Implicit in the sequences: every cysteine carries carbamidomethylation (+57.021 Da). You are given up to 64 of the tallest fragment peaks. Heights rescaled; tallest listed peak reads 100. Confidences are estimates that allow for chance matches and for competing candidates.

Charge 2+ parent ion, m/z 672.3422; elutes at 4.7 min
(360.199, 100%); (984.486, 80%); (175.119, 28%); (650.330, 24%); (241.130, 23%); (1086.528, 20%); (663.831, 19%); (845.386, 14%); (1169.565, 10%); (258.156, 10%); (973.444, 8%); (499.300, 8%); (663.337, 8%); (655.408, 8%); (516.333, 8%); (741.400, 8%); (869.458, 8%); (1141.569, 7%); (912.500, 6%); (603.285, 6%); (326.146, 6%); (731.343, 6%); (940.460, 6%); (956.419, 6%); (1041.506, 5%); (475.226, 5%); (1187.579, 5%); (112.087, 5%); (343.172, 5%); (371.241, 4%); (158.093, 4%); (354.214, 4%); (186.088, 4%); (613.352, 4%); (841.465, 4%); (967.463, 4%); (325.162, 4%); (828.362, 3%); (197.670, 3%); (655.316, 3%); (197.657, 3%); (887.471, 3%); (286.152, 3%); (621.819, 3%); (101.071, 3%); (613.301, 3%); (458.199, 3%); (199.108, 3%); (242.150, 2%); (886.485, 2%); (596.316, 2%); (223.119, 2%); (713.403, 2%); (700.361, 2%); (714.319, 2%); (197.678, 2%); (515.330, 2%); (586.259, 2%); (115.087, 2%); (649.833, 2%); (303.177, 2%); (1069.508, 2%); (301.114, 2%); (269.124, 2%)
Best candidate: TRLQNQQN[Deamidated]GQR
Estimated confidence: very strong
Monoisotopic mass: 1342.6702 Da
Share of listed intensity explained: 81%
Protein's organism: Homo sapiens
Residues the ladder does not order: none
What each peak is: y1 = 175.119; y2 = 303.177; y3 = 360.199; y4 = 475.226; y5 = 603.285; y6 = 731.343; y7 = 845.386; y8 = 973.444; y9 = 1086.528; y10(2+) = 621.819; b2 = 258.156; b3 = 371.241; b4 = 499.300; b6 = 741.400; b7 = 869.458; b8 = 984.486; b9 = 1041.506; b10 = 1169.565; y1-NH3 = 158.093; y2-NH3 = 286.152; y3-NH3 = 343.172; y4-NH3 = 458.199; y5-NH3 = 586.259; y6-NH3 = 714.319; y7-NH3 = 828.362; y8-NH3 = 956.419; y9-NH3 = 1069.508; y10-NH3(2+) = 613.301; b2-NH3 = 241.130; b3-NH3 = 354.214; b5-NH3 = 596.316; b8-NH3 = 967.463; a6 = 713.403; a7 = 841.465; a10 = 1141.569; prec-H2O(2+) = 663.337; prec-NH3(2+) = 663.831; internal GQ = 186.088; internal LQ = 242.150; internal QN[Deamidated]G = 301.114; imm(Q) = 101.071; imm(R-NH3) = 112.087

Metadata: Species: Homo sapiens. Peptides were produced with trypsin as the protease. Fragmentation method: HCD.